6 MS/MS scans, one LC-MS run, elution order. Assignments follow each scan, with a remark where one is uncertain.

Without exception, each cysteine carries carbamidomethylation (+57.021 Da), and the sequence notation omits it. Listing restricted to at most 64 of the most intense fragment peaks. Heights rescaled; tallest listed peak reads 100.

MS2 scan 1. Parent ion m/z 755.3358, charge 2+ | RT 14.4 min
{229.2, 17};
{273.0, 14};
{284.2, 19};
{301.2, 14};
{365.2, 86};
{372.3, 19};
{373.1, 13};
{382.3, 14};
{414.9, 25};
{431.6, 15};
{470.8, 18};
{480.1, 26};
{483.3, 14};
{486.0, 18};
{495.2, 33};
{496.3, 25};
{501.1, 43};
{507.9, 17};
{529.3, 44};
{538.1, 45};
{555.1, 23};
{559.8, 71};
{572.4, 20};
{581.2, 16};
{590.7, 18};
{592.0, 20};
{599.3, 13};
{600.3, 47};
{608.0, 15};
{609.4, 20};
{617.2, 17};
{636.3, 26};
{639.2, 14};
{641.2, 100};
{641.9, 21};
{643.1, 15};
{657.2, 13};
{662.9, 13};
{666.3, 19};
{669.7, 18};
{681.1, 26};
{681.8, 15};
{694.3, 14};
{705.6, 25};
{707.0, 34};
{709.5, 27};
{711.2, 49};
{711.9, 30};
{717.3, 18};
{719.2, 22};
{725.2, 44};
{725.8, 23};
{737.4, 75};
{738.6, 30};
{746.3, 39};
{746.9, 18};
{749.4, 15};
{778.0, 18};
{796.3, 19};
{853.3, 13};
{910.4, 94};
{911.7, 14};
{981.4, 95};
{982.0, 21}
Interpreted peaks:
ion	m/z
b2	229.2
y3	365.2
y4	480.1
b4	529.3
y11(2+)	559.8
b5	600.3
b6-H2O	639.2
y12(2+)	641.2
y6	709.5
p-H2O(2+)	746.3
y7	796.3
y8	853.3
y9	910.4
y10	981.4
Best candidate: VEYHAGGSTQN[Deamidated]SMK
Chance of being right: 95%
Modifications: deamidation on N11
Molecular formula: C62H96N18O24S
Monoisotopic mass: 1508.6566 Da
Backbone bonds with an ion: 9 of 13
Taxon: Mus musculus
Order not fixed by the main ion series: V1-E2, T9-Q10, S12-K14

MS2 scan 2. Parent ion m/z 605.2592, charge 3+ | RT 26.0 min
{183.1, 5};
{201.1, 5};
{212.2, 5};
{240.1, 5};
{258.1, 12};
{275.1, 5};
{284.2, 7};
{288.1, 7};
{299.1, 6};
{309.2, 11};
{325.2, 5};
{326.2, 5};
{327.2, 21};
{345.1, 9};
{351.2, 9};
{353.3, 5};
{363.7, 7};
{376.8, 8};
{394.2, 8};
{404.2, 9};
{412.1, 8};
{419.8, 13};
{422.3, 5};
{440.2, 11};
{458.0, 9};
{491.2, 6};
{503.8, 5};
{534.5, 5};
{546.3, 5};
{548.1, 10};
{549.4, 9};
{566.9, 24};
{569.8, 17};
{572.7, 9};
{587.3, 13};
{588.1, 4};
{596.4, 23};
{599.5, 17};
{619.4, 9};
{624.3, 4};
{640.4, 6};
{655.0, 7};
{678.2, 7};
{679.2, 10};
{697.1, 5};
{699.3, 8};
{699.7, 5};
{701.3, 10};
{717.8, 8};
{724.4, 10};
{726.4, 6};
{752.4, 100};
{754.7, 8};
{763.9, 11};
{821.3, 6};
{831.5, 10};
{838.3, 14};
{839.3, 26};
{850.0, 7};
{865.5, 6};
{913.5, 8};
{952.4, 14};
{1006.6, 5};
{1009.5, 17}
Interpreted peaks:
ion	m/z
b3	288.1
y6(2+)	351.2
y3	404.2
y7(2+)	419.8
y4	491.2
y13(3+) or b9-H2O(2+)	548.1
y9(2+)	569.8
y5-NH3	587.3
y5-NH3 13C	588.1
p-H2O(3+)	599.5
y10(2+)	619.4
y11(2+)	699.3
y6	701.3
y12(2+)	763.9
y7	838.3
b7	839.3
y14(2+)	850.0
Best candidate: N[Deamidated]GDECVYHHPISPCK
Chance of being right: 98%
Modifications: deamidation on N1
Molecular formula: C76H112N22O26S2
Monoisotopic mass: 1812.7560 Da
Backbone bonds with an ion: 10 of 14
Taxon: Mus musculus
Order not fixed by the main ion series: G2-D3, P10-I11, P13-K15

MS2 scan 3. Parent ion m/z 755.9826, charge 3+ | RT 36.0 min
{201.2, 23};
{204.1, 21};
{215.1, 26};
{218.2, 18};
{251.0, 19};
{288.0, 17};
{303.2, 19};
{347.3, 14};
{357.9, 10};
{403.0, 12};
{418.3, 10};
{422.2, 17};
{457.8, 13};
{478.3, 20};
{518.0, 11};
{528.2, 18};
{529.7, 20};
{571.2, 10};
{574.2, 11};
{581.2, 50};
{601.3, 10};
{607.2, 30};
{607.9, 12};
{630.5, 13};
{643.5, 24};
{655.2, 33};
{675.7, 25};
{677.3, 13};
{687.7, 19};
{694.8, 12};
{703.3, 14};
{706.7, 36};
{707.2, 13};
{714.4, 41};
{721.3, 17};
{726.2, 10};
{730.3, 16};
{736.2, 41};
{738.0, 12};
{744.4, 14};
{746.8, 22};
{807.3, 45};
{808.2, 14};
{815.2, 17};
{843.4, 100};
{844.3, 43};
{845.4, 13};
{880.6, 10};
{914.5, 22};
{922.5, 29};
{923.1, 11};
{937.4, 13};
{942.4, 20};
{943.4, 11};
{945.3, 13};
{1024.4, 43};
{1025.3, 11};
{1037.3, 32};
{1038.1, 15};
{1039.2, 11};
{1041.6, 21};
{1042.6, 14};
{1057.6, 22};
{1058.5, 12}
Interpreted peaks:
ion	m/z
y2-NH3	201.2
a2	215.1
y2	218.2
y3	347.3
b6(2+)	357.9
b7(2+)	422.2
y4	478.3
b4	528.2
y5	607.2
b5	643.5
b6	714.4
b13(2+)	730.3
y6	736.2
y7	807.3
y7 13C	808.2
b7	843.4
b7 13C	844.3
y8	922.5
b8	942.4
b8 13C	943.4
y9	1037.3
y9 13C	1038.1
b9	1057.6
b9 13C	1058.5
Best candidate: LEREN[Deamidated]AEVDGDDDAEEMEAK
Chance of being right: 95%
Modifications: deamidation on N5
Molecular formula: C89H140N24O43S
Monoisotopic mass: 2264.9227 Da
Backbone bonds with an ion: 14 of 19
Taxon: Mus musculus
Order not fixed by the main ion series: L1-E4, G10-D11, A19-K20

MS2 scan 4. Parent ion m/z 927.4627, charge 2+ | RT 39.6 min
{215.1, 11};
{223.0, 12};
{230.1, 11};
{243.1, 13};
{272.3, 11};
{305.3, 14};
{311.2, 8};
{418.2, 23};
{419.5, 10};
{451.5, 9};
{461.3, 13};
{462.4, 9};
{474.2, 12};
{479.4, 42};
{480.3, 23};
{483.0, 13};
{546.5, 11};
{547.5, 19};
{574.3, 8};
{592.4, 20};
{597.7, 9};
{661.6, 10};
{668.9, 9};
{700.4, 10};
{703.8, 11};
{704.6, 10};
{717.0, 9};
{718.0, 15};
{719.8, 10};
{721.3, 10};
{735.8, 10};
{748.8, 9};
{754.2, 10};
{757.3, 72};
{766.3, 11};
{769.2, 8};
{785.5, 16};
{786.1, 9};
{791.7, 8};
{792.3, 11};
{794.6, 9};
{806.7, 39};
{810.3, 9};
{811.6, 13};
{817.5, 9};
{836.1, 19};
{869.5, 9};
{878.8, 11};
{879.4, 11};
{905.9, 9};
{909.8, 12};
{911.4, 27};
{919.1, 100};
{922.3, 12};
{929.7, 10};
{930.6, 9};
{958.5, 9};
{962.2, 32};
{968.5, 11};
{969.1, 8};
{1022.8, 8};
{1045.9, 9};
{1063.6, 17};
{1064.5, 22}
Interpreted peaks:
ion	m/z
a2	215.1
b2	243.1
y3	305.3
y4	418.2
b4-H2O	461.3
b4	479.4
y5	546.5
b5	592.4
y6	661.6
y14(2+)	757.3
b7	791.7
y15(2+)	806.7
y10	1063.6
Best candidate: EIVHIQAGQCGN[Deamidated]QIGTK
Chance of being right: 70%
Other contenders: EIVHIQAGQCGNQ[Deamidated]IGTK [20%]
Taxon: Mus musculus

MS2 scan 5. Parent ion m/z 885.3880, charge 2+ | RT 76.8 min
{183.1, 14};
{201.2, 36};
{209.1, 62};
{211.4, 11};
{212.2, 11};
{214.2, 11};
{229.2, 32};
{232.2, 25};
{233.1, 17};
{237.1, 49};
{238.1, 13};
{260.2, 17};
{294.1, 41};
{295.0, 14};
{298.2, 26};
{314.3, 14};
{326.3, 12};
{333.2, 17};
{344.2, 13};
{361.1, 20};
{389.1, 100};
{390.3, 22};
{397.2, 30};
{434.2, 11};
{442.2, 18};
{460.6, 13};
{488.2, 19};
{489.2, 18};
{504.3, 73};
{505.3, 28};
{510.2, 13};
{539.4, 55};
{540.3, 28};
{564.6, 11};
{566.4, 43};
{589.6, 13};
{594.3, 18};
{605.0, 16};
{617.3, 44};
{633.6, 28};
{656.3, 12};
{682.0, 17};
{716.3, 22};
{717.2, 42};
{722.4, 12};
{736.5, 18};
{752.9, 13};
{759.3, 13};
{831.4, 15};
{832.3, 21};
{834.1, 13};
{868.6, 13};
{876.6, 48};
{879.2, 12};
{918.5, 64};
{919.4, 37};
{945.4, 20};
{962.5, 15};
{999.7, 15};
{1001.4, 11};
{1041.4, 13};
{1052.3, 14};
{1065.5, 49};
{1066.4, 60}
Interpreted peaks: none made
Best candidate: unassigned

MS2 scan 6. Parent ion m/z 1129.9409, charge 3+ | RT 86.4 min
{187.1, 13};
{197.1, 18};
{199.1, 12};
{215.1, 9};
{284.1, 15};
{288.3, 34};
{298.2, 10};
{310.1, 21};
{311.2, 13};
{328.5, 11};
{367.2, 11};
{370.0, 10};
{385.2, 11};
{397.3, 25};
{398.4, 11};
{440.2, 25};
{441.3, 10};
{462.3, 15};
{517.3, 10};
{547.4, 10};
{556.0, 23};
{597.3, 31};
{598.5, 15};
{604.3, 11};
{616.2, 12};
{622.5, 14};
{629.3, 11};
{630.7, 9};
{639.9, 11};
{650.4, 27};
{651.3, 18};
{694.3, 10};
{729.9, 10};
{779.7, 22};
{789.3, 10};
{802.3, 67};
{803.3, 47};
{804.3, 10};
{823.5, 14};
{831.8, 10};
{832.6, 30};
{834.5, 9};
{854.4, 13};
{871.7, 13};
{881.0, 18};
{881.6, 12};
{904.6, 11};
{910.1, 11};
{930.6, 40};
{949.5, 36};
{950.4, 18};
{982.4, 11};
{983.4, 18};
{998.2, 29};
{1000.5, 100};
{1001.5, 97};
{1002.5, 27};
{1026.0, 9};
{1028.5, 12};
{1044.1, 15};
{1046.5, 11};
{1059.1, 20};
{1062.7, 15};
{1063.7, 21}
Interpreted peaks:
ion	m/z
b3-NH3	310.1
y3-H2O	385.2
b4	440.2
b4 13C	441.3
y4	517.3
y5	604.3
b12(2+)	639.9
b6	650.4
y7	802.3
b8	834.5
b17(2+)	881.0
b9	949.5
b9 13C	950.4
y9-H2O	982.4
y9-NH3	983.4
y9	1000.5
b10	1062.7
Best candidate: RLGLPLPSDISEPTVSPVISTVQPTPTSNQQK isolated at M+1
Chance of being right: 20%
Other contenders: RLGLPLPSDISEPTVSPVISTVQ[Deamidated]PTPTSNQQK [10%]; something else [70%]

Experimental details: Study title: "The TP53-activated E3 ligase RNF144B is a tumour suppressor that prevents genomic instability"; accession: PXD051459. Sampled organism(s): Mus musculus. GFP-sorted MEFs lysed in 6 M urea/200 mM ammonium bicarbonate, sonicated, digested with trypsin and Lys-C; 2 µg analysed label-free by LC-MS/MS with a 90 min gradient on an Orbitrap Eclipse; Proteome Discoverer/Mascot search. Peptides were generated by digestion with trypsin. Instrument: Orbitrap Eclipse, HCD. Expect fragment mass errors of up to 0.5 m/z.